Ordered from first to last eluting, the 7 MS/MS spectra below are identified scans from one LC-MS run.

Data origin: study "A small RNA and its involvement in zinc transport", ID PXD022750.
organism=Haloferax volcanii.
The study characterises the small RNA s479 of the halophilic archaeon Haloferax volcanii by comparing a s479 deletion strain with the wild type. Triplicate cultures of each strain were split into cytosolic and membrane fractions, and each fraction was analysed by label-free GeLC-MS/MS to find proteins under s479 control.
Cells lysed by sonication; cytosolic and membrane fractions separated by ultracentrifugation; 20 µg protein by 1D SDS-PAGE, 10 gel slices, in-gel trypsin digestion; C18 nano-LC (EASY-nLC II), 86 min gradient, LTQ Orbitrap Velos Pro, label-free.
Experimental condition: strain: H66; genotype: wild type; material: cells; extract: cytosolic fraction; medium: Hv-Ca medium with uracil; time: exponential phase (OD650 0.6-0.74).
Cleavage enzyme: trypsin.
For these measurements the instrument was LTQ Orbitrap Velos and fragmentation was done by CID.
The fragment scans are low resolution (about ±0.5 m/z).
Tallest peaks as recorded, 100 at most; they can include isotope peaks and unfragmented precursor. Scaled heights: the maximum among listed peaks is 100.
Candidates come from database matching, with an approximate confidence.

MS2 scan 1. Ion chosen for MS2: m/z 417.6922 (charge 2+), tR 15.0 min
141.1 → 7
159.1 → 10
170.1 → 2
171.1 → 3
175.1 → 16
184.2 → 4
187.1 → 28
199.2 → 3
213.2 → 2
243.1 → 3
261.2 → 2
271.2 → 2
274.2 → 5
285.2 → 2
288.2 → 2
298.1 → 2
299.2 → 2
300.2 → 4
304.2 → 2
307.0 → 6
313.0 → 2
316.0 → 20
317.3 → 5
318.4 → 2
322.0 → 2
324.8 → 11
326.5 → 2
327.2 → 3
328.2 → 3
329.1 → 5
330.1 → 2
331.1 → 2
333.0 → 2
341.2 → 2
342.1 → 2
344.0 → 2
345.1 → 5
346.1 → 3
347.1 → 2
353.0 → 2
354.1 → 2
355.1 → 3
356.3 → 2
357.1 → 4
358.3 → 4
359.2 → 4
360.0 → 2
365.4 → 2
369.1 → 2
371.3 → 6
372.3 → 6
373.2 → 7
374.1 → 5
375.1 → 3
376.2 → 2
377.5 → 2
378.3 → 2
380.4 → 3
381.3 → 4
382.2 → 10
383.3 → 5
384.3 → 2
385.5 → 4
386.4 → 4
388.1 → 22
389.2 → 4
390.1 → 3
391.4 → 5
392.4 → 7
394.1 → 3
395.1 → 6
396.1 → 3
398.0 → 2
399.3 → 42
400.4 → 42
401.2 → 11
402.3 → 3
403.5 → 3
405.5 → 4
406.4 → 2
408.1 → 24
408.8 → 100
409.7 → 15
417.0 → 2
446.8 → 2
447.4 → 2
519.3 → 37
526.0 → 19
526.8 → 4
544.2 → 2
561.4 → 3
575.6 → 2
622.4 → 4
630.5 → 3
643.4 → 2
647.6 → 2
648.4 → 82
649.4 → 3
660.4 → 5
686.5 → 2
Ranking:
#1 GEEMNVR [99%]
Mods: none; Formula: C32H55N11O13S; Precursor mass error: -0.4 ppm; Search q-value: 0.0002; Measured neutral mass: 833.370 Da
Marked peaks: {"175.1": "y1", "274.2": "y2", "388.1": "y3", "519.3": "y4", "648.4": "y5", "324.8": "y5^2+", "187.1": "b2", "660.4": "b6", "298.1": "b3-H2O", "159.1": "a2", "316.0": "b3 or y5-H2O^2+", "408.8": "p-H2O^2+", "649.4": "y5 13C"}

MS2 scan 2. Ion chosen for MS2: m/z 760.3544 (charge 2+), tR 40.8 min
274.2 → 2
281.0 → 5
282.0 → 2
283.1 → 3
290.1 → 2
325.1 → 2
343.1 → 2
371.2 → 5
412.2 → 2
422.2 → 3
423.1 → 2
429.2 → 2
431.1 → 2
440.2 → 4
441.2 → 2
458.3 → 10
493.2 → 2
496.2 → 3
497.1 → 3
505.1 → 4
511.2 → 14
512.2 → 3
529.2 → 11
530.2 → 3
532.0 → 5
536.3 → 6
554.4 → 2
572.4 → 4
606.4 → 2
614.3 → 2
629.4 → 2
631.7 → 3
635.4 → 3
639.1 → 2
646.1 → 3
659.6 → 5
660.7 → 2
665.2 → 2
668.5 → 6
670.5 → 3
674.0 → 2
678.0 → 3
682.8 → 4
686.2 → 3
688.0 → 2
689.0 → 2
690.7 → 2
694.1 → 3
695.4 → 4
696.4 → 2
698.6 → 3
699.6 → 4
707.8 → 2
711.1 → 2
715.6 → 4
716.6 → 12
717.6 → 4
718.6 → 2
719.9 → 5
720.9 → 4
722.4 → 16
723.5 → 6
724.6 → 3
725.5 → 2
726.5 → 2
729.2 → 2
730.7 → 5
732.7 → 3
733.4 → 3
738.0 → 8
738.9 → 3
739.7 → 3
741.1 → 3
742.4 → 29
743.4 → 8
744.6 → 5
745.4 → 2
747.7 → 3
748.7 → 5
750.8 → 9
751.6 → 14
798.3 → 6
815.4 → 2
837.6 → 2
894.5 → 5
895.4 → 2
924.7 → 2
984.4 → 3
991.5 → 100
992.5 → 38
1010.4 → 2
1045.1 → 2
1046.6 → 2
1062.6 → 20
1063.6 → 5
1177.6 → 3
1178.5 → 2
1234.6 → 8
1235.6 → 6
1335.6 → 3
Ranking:
#1 SPTGDAPGDSVFVDR [99%]
Mods: none; Formula: C64H98N18O25; Precursor mass error: -0.5 ppm; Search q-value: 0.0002; Measured neutral mass: 1518.694 Da
Marked peaks: {"290.1": "y2", "536.3": "y4", "635.4": "y5", "722.4": "y6", "894.5": "y8", "991.5": "y9", "1062.6": "y10", "1177.6": "y11", "1234.6": "y12", "1335.6": "y13", "458.3": "b5", "529.2": "b6", "798.3": "b9", "984.4": "b11", "371.2": "y3-H2O", "325.1": "b4-H2O", "440.2": "b5-H2O", "511.2": "b6-H2O", "751.6": "p-H2O^2+", "530.2": "b6 13C", "723.5": "y6 13C", "895.4": "y8 13C", "992.5": "y9 13C", "1063.6": "y10 13C", "1178.5": "y11 13C", "1235.6": "y12 13C"}

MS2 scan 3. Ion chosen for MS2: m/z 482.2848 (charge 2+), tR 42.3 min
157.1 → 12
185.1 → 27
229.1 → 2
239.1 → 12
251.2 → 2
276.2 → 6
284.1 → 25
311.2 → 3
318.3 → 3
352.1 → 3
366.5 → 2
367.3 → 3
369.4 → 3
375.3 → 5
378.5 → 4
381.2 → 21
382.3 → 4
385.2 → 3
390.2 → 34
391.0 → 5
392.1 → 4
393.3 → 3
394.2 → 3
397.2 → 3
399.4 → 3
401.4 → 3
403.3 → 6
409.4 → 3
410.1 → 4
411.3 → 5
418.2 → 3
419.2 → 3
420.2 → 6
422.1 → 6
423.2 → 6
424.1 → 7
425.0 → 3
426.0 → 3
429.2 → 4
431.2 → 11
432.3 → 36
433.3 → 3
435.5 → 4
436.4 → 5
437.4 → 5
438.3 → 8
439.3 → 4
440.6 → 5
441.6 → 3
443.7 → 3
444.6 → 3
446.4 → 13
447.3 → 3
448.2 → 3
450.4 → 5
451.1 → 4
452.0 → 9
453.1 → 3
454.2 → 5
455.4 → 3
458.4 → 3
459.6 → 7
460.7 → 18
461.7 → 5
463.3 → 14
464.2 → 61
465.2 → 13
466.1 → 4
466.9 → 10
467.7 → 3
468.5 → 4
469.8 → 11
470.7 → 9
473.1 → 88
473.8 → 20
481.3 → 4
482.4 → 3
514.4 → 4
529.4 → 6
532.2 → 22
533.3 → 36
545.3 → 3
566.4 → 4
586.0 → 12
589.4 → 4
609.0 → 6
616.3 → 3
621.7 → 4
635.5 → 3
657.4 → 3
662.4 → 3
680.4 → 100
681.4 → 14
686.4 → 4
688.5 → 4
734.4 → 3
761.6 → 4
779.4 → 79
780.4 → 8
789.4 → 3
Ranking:
#1 ALVFTGVTR [99%]
Mods: none; Formula: C44H74N12O12; Precursor mass error: +0.1 ppm; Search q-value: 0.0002; Measured neutral mass: 962.555 Da
Marked peaks: {"276.2": "y2", "375.3": "y3", "432.3": "y4", "533.3": "y5", "680.4": "y6", "779.4": "y7", "390.2": "y7^2+", "185.1": "b2", "284.1": "b3", "431.2": "b4", "532.2": "b5", "589.4": "b6", "688.5": "b7", "789.4": "b8", "381.2": "y7-H2O^2+", "157.1": "a2 or y1-H2O", "473.1": "p-H2O^2+", "433.3": "y4 13C", "681.4": "y6 13C", "780.4": "y7 13C"}

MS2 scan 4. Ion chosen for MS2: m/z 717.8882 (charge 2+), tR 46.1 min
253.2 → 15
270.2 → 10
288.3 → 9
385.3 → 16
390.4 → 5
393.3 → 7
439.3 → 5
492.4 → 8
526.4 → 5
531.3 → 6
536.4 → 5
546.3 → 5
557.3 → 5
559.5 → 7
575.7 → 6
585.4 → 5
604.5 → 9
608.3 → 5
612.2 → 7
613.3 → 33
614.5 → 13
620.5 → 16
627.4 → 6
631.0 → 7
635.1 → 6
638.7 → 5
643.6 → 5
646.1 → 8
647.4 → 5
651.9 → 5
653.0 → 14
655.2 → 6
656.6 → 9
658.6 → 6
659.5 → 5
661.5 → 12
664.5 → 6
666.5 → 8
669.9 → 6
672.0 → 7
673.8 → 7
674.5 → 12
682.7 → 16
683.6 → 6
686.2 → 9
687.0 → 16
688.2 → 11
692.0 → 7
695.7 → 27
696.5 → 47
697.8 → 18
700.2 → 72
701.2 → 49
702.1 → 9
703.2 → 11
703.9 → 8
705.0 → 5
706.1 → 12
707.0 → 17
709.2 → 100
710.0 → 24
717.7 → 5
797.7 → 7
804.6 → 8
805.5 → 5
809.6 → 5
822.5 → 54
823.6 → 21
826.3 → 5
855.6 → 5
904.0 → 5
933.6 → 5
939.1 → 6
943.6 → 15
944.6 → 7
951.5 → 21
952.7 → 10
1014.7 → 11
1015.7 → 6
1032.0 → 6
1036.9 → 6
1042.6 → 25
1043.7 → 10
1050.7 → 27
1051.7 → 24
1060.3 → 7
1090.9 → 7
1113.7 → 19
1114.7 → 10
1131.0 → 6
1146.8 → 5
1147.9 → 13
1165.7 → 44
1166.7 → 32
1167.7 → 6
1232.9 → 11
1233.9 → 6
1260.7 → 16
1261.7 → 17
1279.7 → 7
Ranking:
#1 LRDVETTQVAFR [99%]
Mods: none; Formula: C62H103N19O20; Precursor mass error: -0.6 ppm; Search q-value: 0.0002; Taxon: Haloferax volcanii; Measured neutral mass: 1433.762 Da
Marked peaks: {"393.3": "y3", "492.4": "y4", "620.5": "y5", "822.5": "y7", "951.5": "y8", "1050.7": "y9", "1165.7": "y10", "661.5": "y11^2+", "270.2": "b2", "385.3": "b3", "613.3": "b5", "943.6": "b8", "1042.6": "b9", "1113.7": "b10", "1260.7": "b11", "804.6": "y7-H2O", "933.6": "y8-H2O", "253.2": "b2-NH3", "696.5": "b6-H2O", "585.4": "a5", "1014.7": "a9", "709.2": "p-H2O^2+", "614.5": "b5 13C", "823.6": "y7 13C", "944.6": "b8 13C", "952.7": "y8 13C", "1043.7": "b9 13C", "1114.7": "b10 13C", "1166.7": "y10 13C"}

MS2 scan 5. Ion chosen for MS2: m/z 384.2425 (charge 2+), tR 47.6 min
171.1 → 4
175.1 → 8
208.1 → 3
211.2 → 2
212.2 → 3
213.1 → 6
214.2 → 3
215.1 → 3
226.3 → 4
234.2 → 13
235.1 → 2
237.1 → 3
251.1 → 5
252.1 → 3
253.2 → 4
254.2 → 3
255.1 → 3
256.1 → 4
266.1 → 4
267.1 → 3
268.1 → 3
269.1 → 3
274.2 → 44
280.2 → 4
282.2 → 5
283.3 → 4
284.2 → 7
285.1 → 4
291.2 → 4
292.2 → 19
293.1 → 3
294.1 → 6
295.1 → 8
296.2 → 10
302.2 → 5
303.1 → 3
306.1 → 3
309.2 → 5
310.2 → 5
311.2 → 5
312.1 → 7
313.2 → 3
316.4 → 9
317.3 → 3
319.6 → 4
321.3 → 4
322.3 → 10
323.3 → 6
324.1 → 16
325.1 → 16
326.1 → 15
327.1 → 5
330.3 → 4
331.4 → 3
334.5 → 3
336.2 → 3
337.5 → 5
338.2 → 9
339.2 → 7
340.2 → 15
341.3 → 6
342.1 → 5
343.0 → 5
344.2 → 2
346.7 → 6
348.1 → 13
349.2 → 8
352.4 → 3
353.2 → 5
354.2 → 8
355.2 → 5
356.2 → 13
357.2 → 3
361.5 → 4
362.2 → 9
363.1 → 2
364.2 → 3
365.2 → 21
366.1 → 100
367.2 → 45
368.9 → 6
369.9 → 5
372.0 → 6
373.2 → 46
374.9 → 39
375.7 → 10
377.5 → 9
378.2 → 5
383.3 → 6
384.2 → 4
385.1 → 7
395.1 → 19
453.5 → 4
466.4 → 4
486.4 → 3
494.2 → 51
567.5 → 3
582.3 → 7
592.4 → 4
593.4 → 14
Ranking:
#1 (pyro)-QGIIVVR [90%]
Mods: cyclisation to pyroglutamate on the N-terminus; Formula: C35H62N10O9; Precursor mass error: +0.4 ppm; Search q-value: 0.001; Taxon: Haloferax volcanii; Measured neutral mass: 766.470 Da
Marked peaks: {"175.1": "y1", "274.2": "y2", "373.2": "y3", "282.2": "b3", "395.1": "b4", "494.2": "b5", "593.4": "b6", "356.2": "y3-NH3", "378.2": "b4-NH3", "374.9": "p-H2O^2+", "357.2": "y3-NH3 13C"}

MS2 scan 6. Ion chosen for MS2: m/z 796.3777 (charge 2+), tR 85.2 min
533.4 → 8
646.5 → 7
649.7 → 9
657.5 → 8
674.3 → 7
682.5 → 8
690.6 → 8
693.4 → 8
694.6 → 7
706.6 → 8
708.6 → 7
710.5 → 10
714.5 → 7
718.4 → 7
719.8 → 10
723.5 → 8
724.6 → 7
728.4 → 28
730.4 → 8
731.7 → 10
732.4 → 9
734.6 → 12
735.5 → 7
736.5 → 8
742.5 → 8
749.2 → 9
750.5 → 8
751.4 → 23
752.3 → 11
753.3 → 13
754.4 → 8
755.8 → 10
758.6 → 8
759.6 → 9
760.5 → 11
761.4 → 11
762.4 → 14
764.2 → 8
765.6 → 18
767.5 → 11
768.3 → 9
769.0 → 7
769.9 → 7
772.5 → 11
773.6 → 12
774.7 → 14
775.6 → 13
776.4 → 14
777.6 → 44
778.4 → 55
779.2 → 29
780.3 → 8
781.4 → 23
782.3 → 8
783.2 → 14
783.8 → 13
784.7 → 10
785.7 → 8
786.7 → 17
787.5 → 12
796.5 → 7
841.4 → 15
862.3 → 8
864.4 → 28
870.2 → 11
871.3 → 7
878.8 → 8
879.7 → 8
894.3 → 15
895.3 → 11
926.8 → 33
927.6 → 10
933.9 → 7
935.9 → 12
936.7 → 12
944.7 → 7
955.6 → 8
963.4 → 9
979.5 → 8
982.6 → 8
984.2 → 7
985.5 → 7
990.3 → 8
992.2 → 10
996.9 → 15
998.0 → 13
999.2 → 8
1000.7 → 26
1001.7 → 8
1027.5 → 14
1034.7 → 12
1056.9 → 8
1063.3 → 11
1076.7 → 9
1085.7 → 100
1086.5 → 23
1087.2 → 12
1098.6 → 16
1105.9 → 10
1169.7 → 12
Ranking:
#1 DEALEAVLDAAAEQF [90%]
Mods: none; Formula: C69H106N16O27; Precursor mass error: -0.3 ppm; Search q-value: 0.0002; Measured neutral mass: 1590.741 Da
Marked peaks: {"751.4": "y7", "864.4": "y8", "1034.7": "y10", "728.4": "b7", "841.4": "b8", "1027.5": "b10", "1098.6": "b11", "1169.7": "b12", "752.3": "y7 13C"}

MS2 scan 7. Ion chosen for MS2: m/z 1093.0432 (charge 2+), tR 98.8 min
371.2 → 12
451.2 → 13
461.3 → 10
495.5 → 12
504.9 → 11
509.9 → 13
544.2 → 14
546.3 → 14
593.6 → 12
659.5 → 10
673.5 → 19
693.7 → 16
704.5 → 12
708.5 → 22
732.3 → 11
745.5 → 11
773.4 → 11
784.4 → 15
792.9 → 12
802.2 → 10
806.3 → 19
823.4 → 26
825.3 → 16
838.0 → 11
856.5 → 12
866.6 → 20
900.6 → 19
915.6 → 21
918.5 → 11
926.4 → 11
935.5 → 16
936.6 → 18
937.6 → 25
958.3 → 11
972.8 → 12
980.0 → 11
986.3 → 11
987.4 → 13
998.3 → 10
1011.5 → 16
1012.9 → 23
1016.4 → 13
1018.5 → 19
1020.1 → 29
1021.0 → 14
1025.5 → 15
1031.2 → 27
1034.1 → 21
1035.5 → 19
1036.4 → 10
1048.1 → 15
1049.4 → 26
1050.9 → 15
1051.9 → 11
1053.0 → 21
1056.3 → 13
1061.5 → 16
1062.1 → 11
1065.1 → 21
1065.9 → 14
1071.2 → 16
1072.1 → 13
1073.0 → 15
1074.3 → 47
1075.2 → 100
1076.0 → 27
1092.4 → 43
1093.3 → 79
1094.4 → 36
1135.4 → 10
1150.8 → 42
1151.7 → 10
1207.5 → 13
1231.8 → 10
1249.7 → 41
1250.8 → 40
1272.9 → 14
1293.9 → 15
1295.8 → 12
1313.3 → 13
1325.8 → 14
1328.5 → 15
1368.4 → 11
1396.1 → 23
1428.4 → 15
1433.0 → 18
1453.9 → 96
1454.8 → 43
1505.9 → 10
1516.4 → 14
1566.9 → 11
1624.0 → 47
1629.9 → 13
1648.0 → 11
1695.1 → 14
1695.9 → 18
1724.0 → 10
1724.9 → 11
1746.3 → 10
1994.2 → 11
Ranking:
#1 TPYEAGIGFVVDLDTEFVGR [99%]
Mods: none; Formula: C100H149N23O32; Precursor mass error: -0.9 ppm; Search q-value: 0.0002; Taxon: Haloferax volcanii; Measured neutral mass: 2184.072 Da
Marked peaks: {"708.5": "y6", "823.4": "y7", "1150.8": "y10", "1249.7": "y11", "1453.9": "y13", "1566.9": "y14", "1624.0": "y15", "1695.1": "y16", "732.3": "b7", "1035.5": "b10", "461.3": "y4-NH3", "544.2": "b5-H2O", "918.5": "b9-H2O", "704.5": "a7", "936.6": "y8 or b9", "1231.8": "b12-H2O or y11-H2O", "1036.4": "b10 13C", "1151.7": "y10 13C", "1250.8": "y11 13C", "1454.8": "y13 13C", "1695.9": "y16 13C"}